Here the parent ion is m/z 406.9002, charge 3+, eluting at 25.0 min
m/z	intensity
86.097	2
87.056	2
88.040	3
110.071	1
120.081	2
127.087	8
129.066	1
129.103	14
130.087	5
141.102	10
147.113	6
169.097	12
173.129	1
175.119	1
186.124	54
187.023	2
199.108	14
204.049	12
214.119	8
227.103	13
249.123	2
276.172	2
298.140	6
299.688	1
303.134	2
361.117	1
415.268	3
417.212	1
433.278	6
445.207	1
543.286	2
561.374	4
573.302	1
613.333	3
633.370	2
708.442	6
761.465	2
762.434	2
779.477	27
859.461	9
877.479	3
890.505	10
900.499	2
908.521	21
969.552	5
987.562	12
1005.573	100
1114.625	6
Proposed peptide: NVPEAFKGTKK
Estimated confidence: firm, 99%
Runners-up: none close
Modified residues: none
Formula: C55H91N15O16
Calculated monoisotopic mass: 1217.6768 Da
Error: +1.6 ppm
Matched intensity: 77%
Bond coverage: 7 of 10
Protein: WW domain-binding protein 2 (WBP2, Q969T9)
Taxon: Homo sapiens
Peaks accounted for:
87.056 a1+
120.081 imm. F
129.103 y1-H2O+
130.087 y1-NH3+
147.113 y1+
186.124 a2+
199.108 int. PE-CO
214.119 b2+
227.103 int. PE
276.172 int. FK
298.140 int. PEA
415.268 y4-H2O+
433.278 y4+
445.207 int. PEAF
561.374 y5+
573.302 int. PEAFK
708.442 y6+
761.465 y7-H2O+
779.477 y7+
890.505 y8-H2O+
908.521 y8+
987.562 y9-H2O+
1005.573 y9+

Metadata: Species sampled: Homo sapiens. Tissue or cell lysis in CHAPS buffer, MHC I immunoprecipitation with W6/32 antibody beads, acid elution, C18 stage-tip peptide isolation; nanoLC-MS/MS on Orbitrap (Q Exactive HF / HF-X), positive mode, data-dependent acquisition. Sample details: extract: MHC class I immunoprecipitated peptides. The peptides were analyzed without enzymatic digestion.